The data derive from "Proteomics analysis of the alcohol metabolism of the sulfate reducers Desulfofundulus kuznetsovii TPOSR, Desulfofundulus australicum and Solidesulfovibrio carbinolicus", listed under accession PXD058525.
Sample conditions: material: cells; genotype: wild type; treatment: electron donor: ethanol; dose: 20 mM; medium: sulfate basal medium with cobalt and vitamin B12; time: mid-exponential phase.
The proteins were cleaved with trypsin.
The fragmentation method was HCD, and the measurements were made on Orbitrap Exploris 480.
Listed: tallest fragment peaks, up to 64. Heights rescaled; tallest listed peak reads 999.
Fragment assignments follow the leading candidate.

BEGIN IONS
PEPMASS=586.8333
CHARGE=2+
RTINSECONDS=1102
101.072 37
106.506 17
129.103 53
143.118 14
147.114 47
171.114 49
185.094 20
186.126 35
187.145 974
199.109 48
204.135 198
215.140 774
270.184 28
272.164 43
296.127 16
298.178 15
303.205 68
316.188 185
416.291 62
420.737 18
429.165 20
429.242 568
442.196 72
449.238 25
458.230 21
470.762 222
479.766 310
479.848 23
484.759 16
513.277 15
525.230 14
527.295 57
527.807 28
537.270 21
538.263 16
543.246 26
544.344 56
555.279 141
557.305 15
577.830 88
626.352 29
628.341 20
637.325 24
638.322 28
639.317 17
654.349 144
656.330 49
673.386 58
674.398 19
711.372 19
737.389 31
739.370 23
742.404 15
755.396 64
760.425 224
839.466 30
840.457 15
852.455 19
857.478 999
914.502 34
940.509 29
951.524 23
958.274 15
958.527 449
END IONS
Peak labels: immonium Q = 101.072; y1-H2O+ = 129.103; y1+ = 147.114; internal TP-CO = 171.114; internal PS = 185.094; y2-H2O+ = 186.126; a2+ = 187.145; internal TP = 199.109; y2+ = 204.135; b2+ = 215.140; internal LVG = 270.184; b3-H2O+ = 298.178; y3+ = 303.205; b3+ = 316.188; y4+ = 416.291; y8++ = 429.242; internal PSEQ = 442.196; internal SEQL = 458.230; y9-H2O++ = 470.762; y9++ = 479.766; y5+ = 544.344; internal PSEQL = 555.279; p-H2O++ = 577.830; internal PSEQLV = 654.349; y6+ = 673.386; b7-H2O+ = 739.370; y7+ = 760.425; y8-H2O+ = 839.466; y8-NH3+ = 840.457; b8-H2O+ = 852.455; y8+ = 857.478; y9-H2O+ = 940.509; b9-H2O+ = 951.524; y9+ = 958.527
Possible identities: {"TLTPSEQLVGK": "99%"}
Theoretical neutral mass: 1171.6449 Da | Error: +6.1 ppm | Matched intensity: 89% | Bond coverage: 9 of 10 | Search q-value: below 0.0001 | Protein: Alkyl hydroperoxide reductase C (C3Y92_16600, A0A4P6HPY9) | Residues: 197-207 | Measured neutral mass: 1171.652 Da | Stretches of unproven order: T1-L2